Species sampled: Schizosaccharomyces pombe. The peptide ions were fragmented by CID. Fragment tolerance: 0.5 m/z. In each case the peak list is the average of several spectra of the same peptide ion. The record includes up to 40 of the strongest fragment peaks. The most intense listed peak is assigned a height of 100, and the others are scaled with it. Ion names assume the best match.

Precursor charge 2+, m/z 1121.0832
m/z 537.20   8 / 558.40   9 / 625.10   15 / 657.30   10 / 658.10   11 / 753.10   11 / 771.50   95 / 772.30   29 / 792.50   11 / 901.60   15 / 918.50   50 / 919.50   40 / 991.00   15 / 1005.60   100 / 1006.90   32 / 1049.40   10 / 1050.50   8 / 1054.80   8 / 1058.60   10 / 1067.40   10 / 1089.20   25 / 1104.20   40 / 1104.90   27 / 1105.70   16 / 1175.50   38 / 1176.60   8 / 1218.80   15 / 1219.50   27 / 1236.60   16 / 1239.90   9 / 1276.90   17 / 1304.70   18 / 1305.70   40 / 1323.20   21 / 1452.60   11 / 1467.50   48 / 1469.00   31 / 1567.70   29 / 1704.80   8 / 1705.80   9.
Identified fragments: 537.20 y4, 771.50 y6 +PH, 918.50 y7 +F, 1005.60 y8 +S, 1104.20 y9 +V, 1175.50 y10 +A, 1304.70 y11 +E, 1467.50 y12 +Y, 1236.60 b11, 1567.70 b14 +SFP, 1704.80 b15 +H, 558.40 b5-18, 1305.70 b12-18, 1452.60 b13-18, 657.30 b6-18 or y5-17, 1176.60 y10 isotope, 1705.80 b15 isotope
Candidates, best first:
* SLFLDVVYEAVSFPHNYIK [secure, 99%]
PTMs: none
Elemental formula: C108H157N23O29
Monoisotopic mass: 2240.1518 Da
Matched intensity: 57%
Species: Schizosaccharomyces pombe
Residues whose order the peaks leave open: S1-V7, N16-K19